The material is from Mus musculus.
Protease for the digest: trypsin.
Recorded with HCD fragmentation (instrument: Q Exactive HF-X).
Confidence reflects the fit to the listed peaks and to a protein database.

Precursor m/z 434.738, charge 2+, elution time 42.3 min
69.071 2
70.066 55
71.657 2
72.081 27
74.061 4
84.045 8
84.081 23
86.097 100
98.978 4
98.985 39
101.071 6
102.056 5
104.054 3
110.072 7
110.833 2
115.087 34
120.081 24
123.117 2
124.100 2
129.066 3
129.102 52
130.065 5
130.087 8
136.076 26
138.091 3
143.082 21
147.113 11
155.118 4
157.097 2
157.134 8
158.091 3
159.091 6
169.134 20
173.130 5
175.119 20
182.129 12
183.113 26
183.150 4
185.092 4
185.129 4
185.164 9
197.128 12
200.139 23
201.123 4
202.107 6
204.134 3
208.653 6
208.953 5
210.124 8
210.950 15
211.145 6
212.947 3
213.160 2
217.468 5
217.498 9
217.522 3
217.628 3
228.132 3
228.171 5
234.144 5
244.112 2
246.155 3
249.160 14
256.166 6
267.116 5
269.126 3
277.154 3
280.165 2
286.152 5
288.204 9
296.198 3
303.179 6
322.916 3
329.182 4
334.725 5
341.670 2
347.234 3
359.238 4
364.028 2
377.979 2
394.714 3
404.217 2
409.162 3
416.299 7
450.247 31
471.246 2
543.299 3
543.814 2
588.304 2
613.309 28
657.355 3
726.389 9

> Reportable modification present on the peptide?
No, nothing to report.

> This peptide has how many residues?
Length: 7 residues.

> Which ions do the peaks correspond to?
175.119	y1 +R
303.179	y2 +Q
450.247	y3 +F
613.309	y4 +Y
726.389	y5 +L
143.082	b2 +AA
256.166	b3 +L
158.091	y1-NH3
286.152	y2-NH3
115.087	a2
228.171	a3
84.045	imm. Q-NH3
86.097	imm. L/I
101.071	imm. Q
120.081	imm. F
136.076	imm. Y

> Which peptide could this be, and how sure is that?
1. AALYFQR (high)

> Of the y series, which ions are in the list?
y1, y2, y3, y4 and y5.

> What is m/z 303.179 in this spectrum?
The identity of the m/z 303.179 peak is y2: the last 2 residues (QR), charge 1+.